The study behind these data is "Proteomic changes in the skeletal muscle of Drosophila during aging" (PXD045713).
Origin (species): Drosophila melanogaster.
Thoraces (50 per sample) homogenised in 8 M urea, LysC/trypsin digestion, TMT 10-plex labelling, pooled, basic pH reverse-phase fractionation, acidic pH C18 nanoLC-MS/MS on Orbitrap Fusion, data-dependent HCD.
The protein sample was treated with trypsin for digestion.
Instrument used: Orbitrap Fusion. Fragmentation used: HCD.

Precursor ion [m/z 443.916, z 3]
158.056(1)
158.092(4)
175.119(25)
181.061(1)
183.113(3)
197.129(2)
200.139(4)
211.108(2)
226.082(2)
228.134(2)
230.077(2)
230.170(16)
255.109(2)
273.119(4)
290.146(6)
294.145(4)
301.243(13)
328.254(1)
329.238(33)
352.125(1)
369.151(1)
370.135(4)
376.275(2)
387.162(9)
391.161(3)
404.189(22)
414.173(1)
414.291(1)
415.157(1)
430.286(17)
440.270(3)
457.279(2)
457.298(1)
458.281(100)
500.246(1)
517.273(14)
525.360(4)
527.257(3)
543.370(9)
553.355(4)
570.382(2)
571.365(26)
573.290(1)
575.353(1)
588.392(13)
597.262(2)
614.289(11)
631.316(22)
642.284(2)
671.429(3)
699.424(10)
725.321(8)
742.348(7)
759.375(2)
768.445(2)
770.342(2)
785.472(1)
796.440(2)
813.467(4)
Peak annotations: b2 (458.281), b1 (329.238), b3 (571.365), y1 (175.119), y5 (631.316), y3 (404.189), a2 (430.286), cleaved tag (230.170), y4 (517.273), a1 (301.243), y5-NH3 (614.289), b4 (699.424), y3-NH3 (387.162), a3 (543.370), y6-NH3 (742.348), y2 (290.146), b5 (813.467), y2-NH3 (273.119), int. NL-CO (200.139), y1-NH3 (158.092), b3-H2O (553.355), b2-H2O (440.270), a4 (671.429), int. NL (228.134), int. ND (230.077), b5-NH3 (796.440), y6 (759.375), y4-NH3 (500.246), a5 (785.472)
Proposed peptides:
1) [TMT6plex]-VELQNLNDR (99%)
Modifications: a TMT 6/10/11-plex tag on the N-terminus; Bond coverage: 8 of 8; From protein: Lamin Dm0 (Lam, P08928); Protein positions: 56-64; Protein's organism: Drosophila melanogaster; Measured neutral mass: 1328.726 Da